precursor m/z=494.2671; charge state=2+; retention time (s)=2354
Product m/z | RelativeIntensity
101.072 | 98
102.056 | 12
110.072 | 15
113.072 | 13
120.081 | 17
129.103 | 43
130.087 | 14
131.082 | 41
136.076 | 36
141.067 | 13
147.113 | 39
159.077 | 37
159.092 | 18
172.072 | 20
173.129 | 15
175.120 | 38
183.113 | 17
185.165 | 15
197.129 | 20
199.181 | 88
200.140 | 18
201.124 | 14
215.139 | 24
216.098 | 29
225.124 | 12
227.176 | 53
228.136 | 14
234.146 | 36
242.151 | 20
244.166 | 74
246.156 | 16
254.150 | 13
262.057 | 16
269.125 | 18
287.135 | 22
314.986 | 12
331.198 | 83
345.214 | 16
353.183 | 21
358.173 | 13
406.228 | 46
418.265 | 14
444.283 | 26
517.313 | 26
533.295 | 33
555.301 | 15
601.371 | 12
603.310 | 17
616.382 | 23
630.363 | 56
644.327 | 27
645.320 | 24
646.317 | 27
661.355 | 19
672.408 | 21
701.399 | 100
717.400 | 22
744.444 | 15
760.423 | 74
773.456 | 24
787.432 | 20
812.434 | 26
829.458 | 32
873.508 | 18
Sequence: ASQAWLSPK
Confidence in the match: 0.99
Other possibilities: none found
Formula: C45H70N12O13
Calculated mass: 986.5185 Da
Explained intensity: 43%
Bond coverage: 7 of 8
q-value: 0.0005
Protein match: ABC transporter substrate-binding protein (KB449_15120, A0ABT6THI5)
Protein positions: 305-313
Measured neutral mass: 986.520 Da
Stretches of unproven order: A1-S2
Assigned peaks:
imm Q	101.072
y1-18	129.103
y1-17	130.087
a2	131.082
b2-18	141.067
y1	147.113
b2	159.077
imm W	159.092
y2	244.166
b3-18	269.125
b3	287.135
y3	331.198
b4	358.173
y7-18^2	406.228
y4	444.283
y5	630.363
y6	701.399
y7-17	812.434
y7	829.458

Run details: The biological material was derived from Cohnella sp. Conditions of this sample: strain: 56 VKM B-36720; genome: JAZDQE000000000; material: culture supernatant (secretome); extract: in-gel tryptic digest. Digestion was done with trypsin. Tandem mass spectra were obtained on Q Exactive HF by means of HCD fragmentation.